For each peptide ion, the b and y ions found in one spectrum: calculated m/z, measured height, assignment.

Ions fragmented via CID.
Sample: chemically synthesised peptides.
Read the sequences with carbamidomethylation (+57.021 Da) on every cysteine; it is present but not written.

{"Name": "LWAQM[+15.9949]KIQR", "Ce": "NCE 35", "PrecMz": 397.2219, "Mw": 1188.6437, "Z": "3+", "mz": [272.682, 300.171, 387.702, 410.229, 416.262, 445.747, 538.787], "relInt": [7, 15, 2, 1, 1, 100, 19], "assignment": ["y4++", "b2", "b6++", "y6++", "y3", "y7++", "y8++"]}

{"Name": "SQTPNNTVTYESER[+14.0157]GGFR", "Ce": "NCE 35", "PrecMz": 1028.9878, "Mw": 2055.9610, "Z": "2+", "mz": [317.146, 379.209, 436.230, 528.241, 557.767, 606.347, 608.291, 642.284, 657.826, 708.349, 735.390, 743.332, 765.371, 811.376, 822.422, 839.887, 842.400, 868.398, 870.919, 921.442, 941.932, 943.448, 951.464, 985.472, 1106.511, 1114.528, 1215.575, 1235.554, 1314.644, 1415.691, 1451.629, 1621.745, 1678.767, 1735.788, 1740.830, 1882.857], "relInt": [6, 7, 73, 10, 6, 60, 8, 11, 11, 32, 9, 8, 16, 3, 100, 2, 8, 3, 74, 70, 4, 7, 17, 48, 2, 10, 12, 9, 4, 9, 11, 7, 1, 4, 3, 20], "assignment": ["b3", "y3", "y4", "b5", "y9++", "y5", "y10++", "b6", "y11++", "y12++", "y6", "b7", "y13++", "b14++", "y7", "b15++", "b8", "b16++", "y15++", "y16++", "b17++", "b9", "y8", "y17++", "b10", "y9", "y10", "b11", "y11", "y12", "b13", "b14", "b15", "b16", "y15", "b17"]}

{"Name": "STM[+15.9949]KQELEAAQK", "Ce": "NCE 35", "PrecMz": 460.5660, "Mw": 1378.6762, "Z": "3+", "mz": [147.113, 189.087, 273.648, 275.171, 296.642, 330.190, 336.122, 346.208, 361.163, 394.711, 417.246, 464.217, 482.226, 517.745, 522.788, 546.288, 553.263, 592.276, 596.306, 617.293, 646.829, 659.372, 721.319, 788.415, 834.403], "relInt": [5, 12, 2, 2, 2, 11, 2, 14, 16, 9, 74, 4, 18, 11, 16, 79, 7, 4, 100, 11, 5, 18, 18, 4, 5], "assignment": ["y1", "b2", "y5++", "y2", "b5++", "y6++", "b3", "y3", "b6++", "y7++", "y4", "b4", "b8++", "b9++", "y9++", "y5", "b10++", "b5", "y10++", "b11++", "y11++", "y6", "b6", "y7", "b7"]}

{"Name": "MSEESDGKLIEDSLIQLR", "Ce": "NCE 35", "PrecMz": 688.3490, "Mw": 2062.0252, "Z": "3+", "mz": [219.080, 288.203, 348.122, 416.262, 422.748, 477.165, 487.269, 489.216, 529.346, 543.811, 545.758, 564.197, 600.353, 610.279, 642.430, 664.401, 667.793, 679.224, 711.309, 729.462, 736.245, 750.425, 767.851, 793.941, 824.393, 844.489, 858.462, 864.340, 888.422, 922.984, 944.964, 966.500, 973.531, 977.424, 1086.615, 1090.509, 1199.699, 1219.551, 1334.578, 1421.610], "relInt": [2, 8, 2, 32, 2, 6, 2, 4, 100, 4, 9, 4, 3, 16, 20, 6, 28, 27, 23, 17, 2, 15, 40, 13, 18, 19, 20, 6, 18, 36, 18, 29, 20, 10, 4, 10, 1, 3, 1, 2], "assignment": ["b2", "y2", "b3", "y3", "y7++", "b4", "y8++", "b9++", "y4", "y9++", "b10++", "b5", "y10++", "b11++", "y5", "y11++", "b12++", "b6", "b13++", "y6", "b7", "y13++", "b14++", "y14++", "b15++", "y7", "y15++", "b8", "b16++", "y16++", "b17++", "y17++", "y8", "b9", "y9", "b10", "y10", "b11", "b12", "b13"]}

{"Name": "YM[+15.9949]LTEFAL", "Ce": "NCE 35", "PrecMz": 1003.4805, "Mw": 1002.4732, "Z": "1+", "mz": [311.106, 424.190, 479.250, 525.238, 580.298, 654.280, 693.382, 801.349, 840.417, 872.386], "relInt": [2, 4, 1, 5, 5, 23, 11, 51, 1, 100], "assignment": ["b2", "b3", "y4", "b4", "y5", "b5", "y6", "b6", "y7", "b7"]}

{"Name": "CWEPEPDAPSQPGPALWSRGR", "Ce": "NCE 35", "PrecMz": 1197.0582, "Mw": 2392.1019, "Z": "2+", "mz": [476.160, 656.349, 704.876, 740.394, 846.434, 914.335, 959.482, 985.372, 1096.601, 1408.744, 1479.781], "relInt": [3, 2, 2, 100, 22, 3, 27, 2, 4, 2, 27], "assignment": ["b3", "y12++", "y13++", "y14++", "y16++", "b7", "y18++", "b8", "y10", "y13", "y14"]}

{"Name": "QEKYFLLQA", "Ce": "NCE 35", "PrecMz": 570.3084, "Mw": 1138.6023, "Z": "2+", "mz": [218.114, 258.108, 331.198, 386.203, 441.758, 444.282, 461.755, 525.785, 549.267, 591.350, 696.335, 754.413, 809.419, 882.508, 922.503, 1011.551], "relInt": [25, 3, 19, 2, 1, 9, 10, 100, 4, 5, 3, 4, 13, 5, 43, 3], "assignment": ["y2", "b2", "y3", "b3", "y7++", "y4", "b7++", "b8++", "b4", "y5", "b5", "y6", "b6", "y7", "b7", "y8"]}